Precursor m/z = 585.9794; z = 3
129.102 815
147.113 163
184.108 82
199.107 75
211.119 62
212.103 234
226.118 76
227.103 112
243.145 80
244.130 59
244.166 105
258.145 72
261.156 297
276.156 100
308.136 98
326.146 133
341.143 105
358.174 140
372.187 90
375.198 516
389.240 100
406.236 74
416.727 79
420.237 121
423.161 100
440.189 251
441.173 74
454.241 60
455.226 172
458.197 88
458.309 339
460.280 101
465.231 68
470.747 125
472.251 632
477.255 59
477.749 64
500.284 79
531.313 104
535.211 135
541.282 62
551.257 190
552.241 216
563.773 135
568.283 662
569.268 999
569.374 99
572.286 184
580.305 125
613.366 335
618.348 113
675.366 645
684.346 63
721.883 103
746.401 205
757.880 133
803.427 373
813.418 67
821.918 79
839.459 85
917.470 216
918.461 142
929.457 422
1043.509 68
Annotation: 147.113 y1 +K | 276.156 y2 +E | 389.240 y3 +L | 460.280 y4 +A | 531.313 y5 +A | 618.348 y6 +S | 675.366 y7 +G | 746.401 y8 +A | 803.427 y9 +G | 917.470 y10 +N | 572.286 y12^2 +PE | 757.880 y15^2 +KQD | 821.918 y16^2 +K | 613.366 b5 | 839.459 b7 +PE | 420.237 b7^2 | 477.255 b8^2 +N | 541.282 b10^2 +GA | 684.346 b14^2 | 129.102 y1-H2O | 258.145 y2-H2O | 563.773 y12-NH3^2 | 813.418 y16-NH3^2 | 580.305 p-NH3^3 | 341.143 int. QDP | 372.187 int. KQD | 500.284 int. KKQD
Best hit: LKKQDPENGAGSAALEK
Match confidence: almost certain, 99%
Competing matches: none
Modifications: none
Molecular formula: C74H126N22O27
Calculated mass: 1754.9163 Da
Precursor mass error: +0.1 ppm
Cleavages seen: 13 of 16
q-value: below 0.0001
Species: Akkermansia muciniphila
Measured neutral mass: 1754.916 Da

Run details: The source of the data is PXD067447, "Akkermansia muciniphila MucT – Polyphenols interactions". Biological source: Akkermansia muciniphila ATCC BAA-835. The sample: strain: MucT (ATCC BAA-835); material: cells; medium: basal medium; treatment: vehicle control; time: 21 h. Protease for the digest: trypsin. Measured on Orbitrap Exploris 480 (HCD).